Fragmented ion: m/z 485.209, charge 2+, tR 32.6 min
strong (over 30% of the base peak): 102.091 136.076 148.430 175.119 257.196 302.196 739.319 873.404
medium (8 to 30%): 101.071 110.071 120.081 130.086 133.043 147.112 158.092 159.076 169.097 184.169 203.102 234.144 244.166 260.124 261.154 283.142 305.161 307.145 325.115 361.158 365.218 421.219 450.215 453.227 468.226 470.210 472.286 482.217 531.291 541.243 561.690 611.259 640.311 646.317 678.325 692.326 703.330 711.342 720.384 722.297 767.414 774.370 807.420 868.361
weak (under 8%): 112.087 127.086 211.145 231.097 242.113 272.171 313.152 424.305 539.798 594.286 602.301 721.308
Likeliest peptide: TEQEFC(+57.02)R (prob. 99%)
PTMs: carbamidomethylation on C6
Molecular formula: C39H60N12O15S
Theoretical neutral mass: 968.4022 Da
Intensity explained: 24%
Bonds covered: 5 of 6
Observed mass: 968.403 Da
Fragment assignments: Imm-Q 101.071, Imm-R-NH3 112.087, Imm-F 120.081, Imm-C(cam) 133.043, y1-NH3 158.092, y1 175.119, a2 203.102, b2 231.097, y5-H2O²⁺ 361.158, y3 482.217, y4 611.259, y5-H2O 721.308, y5-NH3 722.297, y5 739.319, y6 868.361

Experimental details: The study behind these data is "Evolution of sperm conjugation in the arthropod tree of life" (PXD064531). The sample: organism: Cuerna striata; material: spermatostyles (pooled from several males); extract: SDS-PAGE gel slice, in-gel tryptic digest; fraction: gel slice 3. Proteolysis: trypsin. The experiment used Orbitrap Fusion Lumos as its mass spectrometer.